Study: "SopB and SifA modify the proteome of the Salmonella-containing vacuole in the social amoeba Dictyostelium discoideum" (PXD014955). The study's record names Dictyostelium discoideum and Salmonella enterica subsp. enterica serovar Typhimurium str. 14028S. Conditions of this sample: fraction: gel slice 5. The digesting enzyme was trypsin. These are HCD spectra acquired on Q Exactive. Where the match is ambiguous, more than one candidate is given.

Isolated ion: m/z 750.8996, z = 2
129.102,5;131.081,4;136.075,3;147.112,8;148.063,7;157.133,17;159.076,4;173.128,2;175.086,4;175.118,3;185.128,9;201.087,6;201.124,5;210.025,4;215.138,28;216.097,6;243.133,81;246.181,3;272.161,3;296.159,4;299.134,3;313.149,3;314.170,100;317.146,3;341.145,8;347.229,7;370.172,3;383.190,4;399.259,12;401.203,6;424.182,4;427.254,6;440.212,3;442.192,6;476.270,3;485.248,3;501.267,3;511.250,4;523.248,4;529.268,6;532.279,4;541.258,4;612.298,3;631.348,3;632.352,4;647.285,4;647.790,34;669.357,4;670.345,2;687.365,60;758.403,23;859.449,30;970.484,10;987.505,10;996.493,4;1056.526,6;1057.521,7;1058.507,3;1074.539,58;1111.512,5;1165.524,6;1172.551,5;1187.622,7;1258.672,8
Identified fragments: 147.112: y1 +K | 246.181: y2 +V | 347.229: y3 +T | 476.270: y4 +E | 687.365: y6 +PN | 758.403: y7 +A | 859.449: y8 +T | 987.505: y9 +Q | 1074.539: y10 +S | 1187.622: y11 +I | 243.133: b2 +LE | 314.170: b3 +A | 427.254: b4 +I | 129.102: y1-H2O | 669.357: y6-H2O | 670.345: y6-NH3 | 970.484: y9-NH3 | 485.248: y9-H2O^2 | 1056.526: y10-H2O | 1057.521: y10-NH3 | 296.159: b3-H2O | 215.138: a2 | 399.259: a4 | 157.133: internal AI-CO | 173.128: internal IS-CO | 185.128: internal AI | 201.087: internal EA | 201.124: internal IS | 216.097: internal SQ | 272.161: internal AIS | 299.134: internal SQT-H2O | 317.146: internal SQT | 341.145: internal PNE | 401.203: internal EAIS | 442.192: internal PNET | 541.258: internal PNETV
Proposed sequence: LEAISQTAPNETVK
Posterior probability: 99%
Competing matches: none found
Modified residues: none; Chemical formula: C64H109N17O24; Precursor error: +1.0 ppm; Stretches of unproven order: L1-E2, P9-N10